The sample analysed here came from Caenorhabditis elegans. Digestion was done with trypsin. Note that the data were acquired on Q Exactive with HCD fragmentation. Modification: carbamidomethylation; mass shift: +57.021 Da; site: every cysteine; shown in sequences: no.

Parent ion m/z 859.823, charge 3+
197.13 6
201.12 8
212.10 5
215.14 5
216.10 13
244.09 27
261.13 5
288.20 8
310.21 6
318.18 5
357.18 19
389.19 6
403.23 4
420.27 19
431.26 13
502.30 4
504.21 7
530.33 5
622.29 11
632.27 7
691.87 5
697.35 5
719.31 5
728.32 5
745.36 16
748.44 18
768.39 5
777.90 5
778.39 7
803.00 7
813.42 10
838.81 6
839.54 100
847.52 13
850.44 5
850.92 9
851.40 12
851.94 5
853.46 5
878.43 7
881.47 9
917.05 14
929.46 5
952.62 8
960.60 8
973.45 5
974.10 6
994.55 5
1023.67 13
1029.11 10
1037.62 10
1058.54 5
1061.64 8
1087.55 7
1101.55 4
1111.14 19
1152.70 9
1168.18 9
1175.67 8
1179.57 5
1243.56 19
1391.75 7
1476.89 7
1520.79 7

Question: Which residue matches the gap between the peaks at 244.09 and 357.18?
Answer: The observed gap, 113.09, agrees with the residue mass of leucine or isoleucine (L/I), 113.08.

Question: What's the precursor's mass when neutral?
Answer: Applying (m/z − 1.00728) × 3 yields 2576.447 Da.

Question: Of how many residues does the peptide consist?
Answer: It has 23 residues.

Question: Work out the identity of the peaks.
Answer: 318.18: y3 | 431.26: y4 | 530.33: y5 | 839.54: y8 | 420.27: y8²⁺ | 952.62: y9 | 1023.67: y10 | 1476.89: y14 | 803.00: y15²⁺ | 917.05: y17²⁺ | 1037.62: y19²⁺ | 1111.14: y20²⁺ | 244.09: b2 | 357.18: b3 | 504.21: b4 | 632.27: b5 | 745.36: b6 | 1101.55: b9 | 777.90: b13²⁺ | 813.42: b14²⁺ | 1029.11: y19-NH3²⁺ | 728.32: b6-NH3 | 216.10: a2 | 197.13: PV internal | 261.13: LM[+15.9949] internal | 310.21: IPV internal | 389.19: LM[+15.9949]Q internal | 778.39: b13²⁺ M+1

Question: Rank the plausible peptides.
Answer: NELM[+15.9949]QLLDKPQLDAIPVLVLGNK
Estimated confidence: 99%
Other candidates: -

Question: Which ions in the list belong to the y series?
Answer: y3, y4, y5, y8, y9, y10, y14, y15, y17, y19 and y20.

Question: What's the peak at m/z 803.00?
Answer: m/z 803.00 is identified as y15²⁺, representing the last 15 residues (KPQLDAIPVLVLGNK), charge 2+.